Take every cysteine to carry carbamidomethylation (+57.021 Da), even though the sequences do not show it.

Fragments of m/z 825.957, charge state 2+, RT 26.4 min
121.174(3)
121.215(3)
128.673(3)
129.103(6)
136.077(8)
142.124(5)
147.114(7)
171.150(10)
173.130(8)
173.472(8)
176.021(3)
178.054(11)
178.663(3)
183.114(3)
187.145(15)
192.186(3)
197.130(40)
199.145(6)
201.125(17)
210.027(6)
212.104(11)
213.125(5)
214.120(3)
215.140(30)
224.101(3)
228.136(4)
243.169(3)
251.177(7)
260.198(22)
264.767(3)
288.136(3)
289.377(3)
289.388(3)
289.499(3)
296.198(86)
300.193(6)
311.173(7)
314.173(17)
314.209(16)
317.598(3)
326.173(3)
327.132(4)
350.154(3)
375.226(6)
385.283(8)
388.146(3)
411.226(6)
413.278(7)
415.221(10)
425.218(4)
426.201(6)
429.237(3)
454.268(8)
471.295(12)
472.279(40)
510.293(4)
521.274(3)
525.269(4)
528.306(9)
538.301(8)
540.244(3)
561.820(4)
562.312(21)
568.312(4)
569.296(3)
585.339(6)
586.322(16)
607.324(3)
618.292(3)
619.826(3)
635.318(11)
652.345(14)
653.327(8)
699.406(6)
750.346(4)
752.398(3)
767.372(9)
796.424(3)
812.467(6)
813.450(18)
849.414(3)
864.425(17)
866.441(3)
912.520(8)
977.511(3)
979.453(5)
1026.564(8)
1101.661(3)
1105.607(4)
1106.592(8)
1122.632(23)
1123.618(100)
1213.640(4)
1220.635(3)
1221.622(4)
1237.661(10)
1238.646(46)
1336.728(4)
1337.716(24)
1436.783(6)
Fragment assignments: 1123.618 is y10, 296.198 is b3-H2O, 1238.646 is y11, 472.279 is y4, 197.130 is b2-H2O, 215.140 is b2, 1337.716 is y12, 260.198 is y2, 562.312 is y10(2+), 813.450 is y7, 201.125 is int(TV), 314.173 is int(VVD), 314.209 is b3, 586.322 is y5, 187.145 is a2, 652.345 is int(PNVNLN), 212.104 is int(PN), 415.221 is int(TVVD), 171.150 is int(VV-CO), 528.306 is b5, 454.268 is y4-H2O, 912.520 is y8, 173.130 is int(TV-CO), 385.283 is a4, 1106.592 is y10-NH3, 1026.564 is y9, 538.301 is int(PNVNL), 311.173 is int(PNV), 147.114 is y1, 413.278 is b4, 426.201 is int(VDPN), 1436.783 is y13, 411.226 is int(VVDP), 699.406 is y6, 375.226 is y3, 199.145 is int(VV), 300.193 is int(TVV), 129.103 is y1-H2O, 327.132 is int(DPN), 510.293 is b5-H2O, 228.136 is int(NL), 425.218 is int(PNVN), 1221.622 is y11-NH3, 796.424 is y7-NH3, 214.120 is int(NV), 619.826 is y11(2+), 326.173 is int(PN[Deamidated]L), 569.296 is y5-NH3, 183.114 is int(TV-H2O), 1220.635 is y11-H2O, 243.169 is y2-NH3
Putative IDs:
#1 ITVVDPNVNLNPN[Deamidated]LK: 99%
Matched intensity: 74%; Bonds covered: 13 of 14; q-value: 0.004; Residues whose order the peaks leave open: I1-T2

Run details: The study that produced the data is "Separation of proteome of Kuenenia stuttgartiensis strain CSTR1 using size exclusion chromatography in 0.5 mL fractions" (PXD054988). The analysed material came from Candidatus Kuenenia stuttgartensis. Sample details: run type: fraction series; strain: CSTR1; material: cell extract; extract: size exclusion fraction F3 (0.5 mL); fraction: F3. The proteins underwent trypsin digestion. For these measurements the instrument was Orbitrap Fusion and fragmentation was done by HCD.